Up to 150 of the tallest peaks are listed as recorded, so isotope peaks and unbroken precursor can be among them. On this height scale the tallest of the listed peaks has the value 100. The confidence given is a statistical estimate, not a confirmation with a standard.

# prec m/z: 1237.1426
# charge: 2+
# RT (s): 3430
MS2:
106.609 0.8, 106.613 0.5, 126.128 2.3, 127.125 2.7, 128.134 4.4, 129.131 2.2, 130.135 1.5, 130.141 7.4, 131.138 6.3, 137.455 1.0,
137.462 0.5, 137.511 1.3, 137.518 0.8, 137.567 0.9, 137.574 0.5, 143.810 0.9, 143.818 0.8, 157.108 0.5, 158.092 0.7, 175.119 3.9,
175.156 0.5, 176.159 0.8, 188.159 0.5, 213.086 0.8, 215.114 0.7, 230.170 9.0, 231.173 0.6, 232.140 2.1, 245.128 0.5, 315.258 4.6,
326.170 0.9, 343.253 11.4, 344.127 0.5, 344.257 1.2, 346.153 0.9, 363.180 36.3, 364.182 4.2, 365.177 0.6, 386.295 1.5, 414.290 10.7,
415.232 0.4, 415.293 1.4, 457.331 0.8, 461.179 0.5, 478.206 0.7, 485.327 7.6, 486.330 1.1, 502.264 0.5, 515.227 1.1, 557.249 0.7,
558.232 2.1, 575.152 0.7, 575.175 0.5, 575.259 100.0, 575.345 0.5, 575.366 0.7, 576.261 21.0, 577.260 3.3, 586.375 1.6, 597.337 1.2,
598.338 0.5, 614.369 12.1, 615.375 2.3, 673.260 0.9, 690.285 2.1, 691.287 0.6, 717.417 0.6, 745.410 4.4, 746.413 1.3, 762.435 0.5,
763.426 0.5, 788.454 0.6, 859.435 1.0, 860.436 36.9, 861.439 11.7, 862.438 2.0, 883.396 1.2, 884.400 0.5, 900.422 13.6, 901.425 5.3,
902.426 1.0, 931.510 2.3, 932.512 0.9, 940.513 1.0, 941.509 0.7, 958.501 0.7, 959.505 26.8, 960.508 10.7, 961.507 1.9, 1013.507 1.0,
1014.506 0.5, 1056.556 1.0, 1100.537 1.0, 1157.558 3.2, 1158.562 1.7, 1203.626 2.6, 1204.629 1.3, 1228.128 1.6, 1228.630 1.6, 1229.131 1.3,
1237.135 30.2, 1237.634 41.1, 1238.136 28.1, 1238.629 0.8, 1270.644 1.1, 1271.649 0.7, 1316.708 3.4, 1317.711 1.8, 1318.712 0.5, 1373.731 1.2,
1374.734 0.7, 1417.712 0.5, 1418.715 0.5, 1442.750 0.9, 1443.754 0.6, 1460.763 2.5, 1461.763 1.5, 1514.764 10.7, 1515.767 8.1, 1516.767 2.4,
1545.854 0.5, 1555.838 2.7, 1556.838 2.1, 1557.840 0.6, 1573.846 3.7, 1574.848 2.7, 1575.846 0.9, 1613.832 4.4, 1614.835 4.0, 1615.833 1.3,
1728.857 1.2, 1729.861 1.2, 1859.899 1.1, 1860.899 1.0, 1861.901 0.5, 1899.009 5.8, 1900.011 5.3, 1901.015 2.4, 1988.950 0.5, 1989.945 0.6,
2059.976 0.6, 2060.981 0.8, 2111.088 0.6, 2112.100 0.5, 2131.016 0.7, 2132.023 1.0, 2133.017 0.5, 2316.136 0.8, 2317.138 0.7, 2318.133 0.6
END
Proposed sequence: [TMT6plex]-LAAEMDVPFLGSIPIDPDMGR
Posterior probability: 0.99
Lower-ranked matches: none in contention
Chemical formula: C107[13C]4H178N25[15N]O33S2; Error: +4.5 ppm; Matched intensity: 96%; Backbone bonds with an ion: 19 of 20; Taxon: Oceanidesulfovibrio marinus; Residues the ladder does not order: P14-I15
Identified fragments:
126.128: reporter ion
127.125: reporter ion
128.134: reporter ion
129.131: reporter ion
130.135: reporter ion
130.141: reporter ion
131.138: reporter ion
157.108: y_1-H2O
158.092: y_1-NH3
175.119: y_1
213.086: DP internal
215.114: y_2-NH3
230.170: cleaved tag
231.173: cleaved tag iso1
232.140: y_2
245.128: PF internal
315.258: a_1
326.170: PID internal
343.253: b_1
344.127: PDM internal
344.257: b_1 iso1
346.153: y_3-NH3
363.180: y_3
364.182: y_3 iso1
386.295: a_2
414.290: b_2
415.232: PFLG internal
415.293: b_2 iso1
457.331: a_3
461.179: y_4-NH3
478.206: y_4
485.327: b_3
486.330: b_3 iso1
502.264: PFLGS internal
557.249: y_5-H2O
558.232: y_5-NH3
575.259: y_5
576.261: y_5 iso1
577.260: y_5 iso2
586.375: a_4
614.369: b_4
615.375: b_4 iso1
673.260: y_6-NH3
690.285: y_6
691.287: y_6 iso1
717.417: a_5
745.410: b_5
746.413: b_5 iso1
860.436: b_6
861.439: b_6 iso1
862.438: b_6 iso2
883.396: y_8-NH3
884.400: y_8-NH3 iso1
900.422: y_8
901.425: y_8 iso1
902.426: y_8 iso2
931.510: a_7
932.512: a_7 iso1
959.505: b_7
960.508: b_7 iso1
961.507: b_7 iso2
1013.507: y_9
1014.506: y_9 iso1
1056.556: b_8
1100.537: y_10
1157.558: y_11
1158.562: y_11 iso1
1203.626: b_9
1204.629: b_9 iso1
1228.128: parent-H2O++
1228.630: parent-H2O++ iso1
1229.131: parent-H2O++ iso2
1237.135: parent++
1237.634: parent++ iso1
1238.136: parent++ iso2
1238.629: parent++ iso3
1270.644: y_12
1271.649: y_12 iso1
1316.708: b_10
1317.711: b_10 iso1
1318.712: b_10 iso2
1373.731: b_11
1374.734: b_11 iso1
1417.712: y_13
1418.715: y_13 iso1
1442.750: b_12-H2O
1443.754: b_12-H2O iso1
1460.763: b_12
1461.763: b_12 iso1
1514.764: y_14
1515.767: y_14 iso1
1516.767: y_14 iso2
1545.854: a_13
1555.838: b_13-H2O
1556.838: b_13-H2O iso1
1557.840: b_13-H2O iso2
1573.846: b_13
1574.848: b_13 iso1
1575.846: b_13 iso2
1613.832: y_15
1614.835: y_15 iso1
1615.833: y_15 iso2
1728.857: y_16
1729.861: y_16 iso1
1859.899: y_17
1860.899: y_17 iso1
1861.901: y_17 iso2
1899.009: b_16
1900.011: b_16 iso1
1901.015: b_16 iso2
1988.950: y_18
1989.945: y_18 iso1
2059.976: y_19
2060.981: y_19 iso1
2111.088: b_18
2112.100: b_18 iso1
2131.016: y_20
2132.023: y_20 iso1
2133.017: y_20 iso2

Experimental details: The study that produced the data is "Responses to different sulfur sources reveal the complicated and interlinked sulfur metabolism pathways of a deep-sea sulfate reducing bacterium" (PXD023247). The sample analysed here came from Oceanidesulfovibrio marinus. The sample: run type: fraction series; strain: CS1; material: cells. Digest: trypsin. Data were collected with HCD fragmentation on Q Exactive Plus.